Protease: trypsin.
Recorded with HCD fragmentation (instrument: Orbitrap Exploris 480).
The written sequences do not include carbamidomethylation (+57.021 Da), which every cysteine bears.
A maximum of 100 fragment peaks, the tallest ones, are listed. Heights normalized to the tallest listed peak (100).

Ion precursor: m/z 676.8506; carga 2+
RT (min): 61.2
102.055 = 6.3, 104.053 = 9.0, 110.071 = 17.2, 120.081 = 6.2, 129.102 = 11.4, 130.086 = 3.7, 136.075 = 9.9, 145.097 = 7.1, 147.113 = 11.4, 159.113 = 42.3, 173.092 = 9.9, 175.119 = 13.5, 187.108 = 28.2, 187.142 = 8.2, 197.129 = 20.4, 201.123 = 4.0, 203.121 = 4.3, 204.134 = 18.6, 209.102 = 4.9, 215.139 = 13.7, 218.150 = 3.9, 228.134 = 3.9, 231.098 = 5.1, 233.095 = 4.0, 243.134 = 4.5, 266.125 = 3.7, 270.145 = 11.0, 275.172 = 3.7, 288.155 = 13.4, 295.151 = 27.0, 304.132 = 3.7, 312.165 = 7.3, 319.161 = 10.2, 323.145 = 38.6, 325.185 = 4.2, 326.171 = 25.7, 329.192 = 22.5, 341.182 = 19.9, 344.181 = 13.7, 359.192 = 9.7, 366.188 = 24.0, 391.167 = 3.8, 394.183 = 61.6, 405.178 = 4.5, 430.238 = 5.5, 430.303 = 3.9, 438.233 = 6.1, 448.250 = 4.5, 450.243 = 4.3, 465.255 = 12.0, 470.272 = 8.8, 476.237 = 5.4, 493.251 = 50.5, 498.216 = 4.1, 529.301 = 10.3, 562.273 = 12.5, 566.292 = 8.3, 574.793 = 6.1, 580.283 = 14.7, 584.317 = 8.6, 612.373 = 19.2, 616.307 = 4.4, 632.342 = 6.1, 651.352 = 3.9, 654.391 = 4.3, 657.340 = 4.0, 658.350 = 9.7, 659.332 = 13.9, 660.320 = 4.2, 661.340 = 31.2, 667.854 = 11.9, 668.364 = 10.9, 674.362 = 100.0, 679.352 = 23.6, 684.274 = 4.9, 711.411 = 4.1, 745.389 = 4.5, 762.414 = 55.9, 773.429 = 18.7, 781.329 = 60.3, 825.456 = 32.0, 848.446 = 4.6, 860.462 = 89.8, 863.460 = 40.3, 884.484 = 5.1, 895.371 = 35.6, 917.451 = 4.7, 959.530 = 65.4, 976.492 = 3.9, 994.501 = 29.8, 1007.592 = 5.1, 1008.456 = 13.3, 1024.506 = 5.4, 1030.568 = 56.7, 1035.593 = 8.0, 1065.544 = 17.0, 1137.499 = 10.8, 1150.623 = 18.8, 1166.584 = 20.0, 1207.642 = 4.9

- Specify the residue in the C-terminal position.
  K, that is, lysine.

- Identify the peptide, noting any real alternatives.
  SVTAMTPVQYQK
Est. probability: 0.99
Also possible: none in contention

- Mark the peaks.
  m/z 104.053: imm. M
m/z 129.102: y1-H2O
m/z 130.086: y1-NH3
m/z 136.075: imm. Y
m/z 147.113: y1
m/z 159.113: a2
m/z 187.108: b2
m/z 270.145: b3-H2O
m/z 275.172: y2
m/z 288.155: b3
m/z 304.132: int(TAM)
m/z 325.185: int(PVQ)
m/z 341.182: b4-H2O
m/z 359.192: b4
m/z 405.178: int(TAMT)
m/z 438.233: y3
m/z 566.292: y4
m/z 574.793: y10-H2O^2
m/z 616.307: int(PVQYQ)
m/z 745.389: y6-NH3
m/z 762.414: y6
m/z 863.460: y7
m/z 976.492: y8-H2O
m/z 994.501: y8
m/z 1065.544: y9
m/z 1166.584: y10
Probably co-isolated: LTEINPGECYR/2 at m/z 676.32, with y1 175.119, b2 215.139, b3 344.181, b6 668.364, y5 684.274, y6 781.329, y7 895.371, y8 1008.456, y9 1137.499